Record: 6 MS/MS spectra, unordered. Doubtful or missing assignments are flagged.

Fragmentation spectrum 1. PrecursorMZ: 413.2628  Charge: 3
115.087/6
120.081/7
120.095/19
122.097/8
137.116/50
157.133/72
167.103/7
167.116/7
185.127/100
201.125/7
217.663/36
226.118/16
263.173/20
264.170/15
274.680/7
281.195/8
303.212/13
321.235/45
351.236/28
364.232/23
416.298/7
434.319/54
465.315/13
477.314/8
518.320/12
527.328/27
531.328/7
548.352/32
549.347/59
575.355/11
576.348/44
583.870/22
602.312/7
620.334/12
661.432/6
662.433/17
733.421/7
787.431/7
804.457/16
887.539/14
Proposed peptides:
1) AIR(+10)PQIDLK(+8)R(+10): 0.99
Modified residues: a heavy SILAC label on R3, a heavy SILAC label on K9 and a heavy SILAC label on R10
Error: +0.4 ppm
Bond coverage: 8 of 9
Taxon: Homo sapiens
Identified fragments: 321.235 -> y2; 434.319 -> y3; 217.663 -> y3(2+); 549.347 -> y4; 662.433 -> y5; 887.539 -> y7; 583.870 -> y9(2+); 185.127 -> b2; 351.236 -> b3; 576.348 -> b5; 804.457 -> b7; 527.328 -> b9(2+); 575.355 -> y9-NH3(2+); 167.116 -> b2-H2O; 787.431 -> b7-NH3; 518.320 -> b9-H2O(2+); 157.133 -> a2; 548.352 -> a5; 226.118 -> PQ internal; 264.170 -> R(+10)P internal

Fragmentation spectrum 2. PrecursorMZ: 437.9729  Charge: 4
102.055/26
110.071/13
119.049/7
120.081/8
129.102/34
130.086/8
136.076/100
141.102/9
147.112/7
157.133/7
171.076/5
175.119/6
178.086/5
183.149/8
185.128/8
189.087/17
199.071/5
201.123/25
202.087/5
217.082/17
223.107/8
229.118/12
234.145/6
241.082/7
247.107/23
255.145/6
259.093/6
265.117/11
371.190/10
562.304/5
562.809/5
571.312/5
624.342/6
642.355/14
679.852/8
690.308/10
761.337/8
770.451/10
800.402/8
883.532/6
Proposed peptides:
1) VEYSEEELKTH(cam)ISK: 0.70
2) other: 0.30
Identified fragments: 147.112 -> y1; 234.145 -> y2; 642.355 -> y5; 770.451 -> y6; 883.532 -> y7; 571.312 -> y9(2+); 229.118 -> b2; 129.102 -> y1-H2O; 130.086 -> y1-NH3; 624.342 -> y5-H2O; 562.304 -> y9-H2O(2+); 201.123 -> a2; 189.087 -> SE-CO internal; 199.071 -> SE-H2O internal; 217.082 -> SE internal; 241.082 -> EE-H2O internal; 259.093 -> EE internal; 102.055 -> imm. E; 110.071 -> imm. H; 136.076 -> imm. Y; 562.809 -> y9-H2O(2+)+i

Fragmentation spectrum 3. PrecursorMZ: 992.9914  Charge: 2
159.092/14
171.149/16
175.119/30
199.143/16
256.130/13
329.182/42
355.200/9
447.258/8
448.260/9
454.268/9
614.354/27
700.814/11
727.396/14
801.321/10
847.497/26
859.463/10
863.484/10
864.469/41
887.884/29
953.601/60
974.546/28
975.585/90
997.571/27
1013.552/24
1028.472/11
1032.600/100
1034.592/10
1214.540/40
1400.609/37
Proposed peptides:
1) VVTATLWGEDADK(+8)FDGSR(+10): 0.90
Modified residues: a heavy SILAC label on K13 and a heavy SILAC label on R18
Error: +1.3 ppm
Bond coverage: 6 of 17
Taxon: Homo sapiens
Identified fragments: 329.182 -> y3; 727.396 -> y6; 1028.472 -> y9; 1214.540 -> y11; 1400.609 -> y12; 700.814 -> y12(2+); 199.143 -> b2; 454.268 -> b5-H2O; 171.149 -> a2; 159.092 -> imm. W

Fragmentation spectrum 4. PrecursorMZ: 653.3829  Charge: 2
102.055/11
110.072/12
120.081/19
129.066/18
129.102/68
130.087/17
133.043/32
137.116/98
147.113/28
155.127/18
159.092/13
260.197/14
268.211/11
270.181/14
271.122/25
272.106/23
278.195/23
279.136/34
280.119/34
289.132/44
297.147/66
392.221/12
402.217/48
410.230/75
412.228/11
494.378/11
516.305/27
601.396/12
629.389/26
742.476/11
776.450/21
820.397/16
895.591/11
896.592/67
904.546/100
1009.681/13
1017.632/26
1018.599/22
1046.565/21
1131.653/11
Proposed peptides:
1) C(cam)KIPALDLLIK plus a sodium ion in place of a proton (+21.982 Da), site not determined: 0.90
Taxon: Homo sapiens
Identified fragments: 147.113 -> y1; 260.197 -> y2; 904.546 -> y8; 1017.632 -> y9; 289.132 -> b2; 402.217 -> b3; 820.397 -> b7; 1046.565 -> b9; 129.102 -> y1-H2O; 130.087 -> y1-NH3; 271.122 -> b2-H2O; 272.106 -> b2-NH3; 133.043 -> a1

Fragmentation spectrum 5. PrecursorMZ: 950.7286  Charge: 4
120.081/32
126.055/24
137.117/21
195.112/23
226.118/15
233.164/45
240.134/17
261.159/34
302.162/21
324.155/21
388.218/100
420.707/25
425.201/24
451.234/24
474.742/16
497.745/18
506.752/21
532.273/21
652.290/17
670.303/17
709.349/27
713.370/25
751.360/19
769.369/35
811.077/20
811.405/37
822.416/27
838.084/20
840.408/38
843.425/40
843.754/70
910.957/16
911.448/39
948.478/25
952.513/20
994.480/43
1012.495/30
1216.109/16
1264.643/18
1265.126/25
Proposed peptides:
1) IFPPETSASVAATPPPSTASAPAAVNSSASADK(+8)PLSNM(ox)K(+8): 0.60
2) other: 0.40
Identified fragments: 302.162 -> y2; 713.370 -> y6; 1216.109 -> y25(2+); 811.077 -> y25(3+); 1264.643 -> y26(2+); 261.159 -> b2; 843.425 -> b8; 137.117 -> y1-H2O; 233.164 -> a2; 240.134 -> APA internal; 324.155 -> PPE internal; 425.201 -> PPET internal; 120.081 -> imm. F; 811.405 -> y25(3+)+i

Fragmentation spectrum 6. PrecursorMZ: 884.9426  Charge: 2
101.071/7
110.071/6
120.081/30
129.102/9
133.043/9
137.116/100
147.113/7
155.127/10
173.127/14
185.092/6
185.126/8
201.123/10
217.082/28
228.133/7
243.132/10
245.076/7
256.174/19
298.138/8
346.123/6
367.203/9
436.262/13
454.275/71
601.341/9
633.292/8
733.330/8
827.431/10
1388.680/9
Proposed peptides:
1) DEK(+8)TDTLEDLFPTTK(+8): 0.99
Modified residues: a heavy SILAC label on K3 and a heavy SILAC label on K15
Error: -2.4 ppm
Bond coverage: 7 of 14
Taxon: Homo sapiens
Identified fragments: 155.127 -> y1; 256.174 -> y2; 454.275 -> y4; 601.341 -> y5; 1388.680 -> y12; 827.431 -> y14(2+); 245.076 -> b2; 137.116 -> y1-H2O; 436.262 -> y4-H2O; 217.082 -> a2; 243.132 -> LE internal; 367.203 -> EK(+8)T internal; 120.081 -> imm. F

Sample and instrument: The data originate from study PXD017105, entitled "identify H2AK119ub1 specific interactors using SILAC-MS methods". The sample originates from Homo sapiens. Experimental condition: strain: HEK293T; material: nuclear extract pull-down; extract: mononucleosome pull-down, in-gel digest; bait: H2AK119ub1 mononucleosome and unmodified H2A mononucleosome mixed. Enzyme: trypsin. Instrument = Q Exactive; fragmentation = HCD.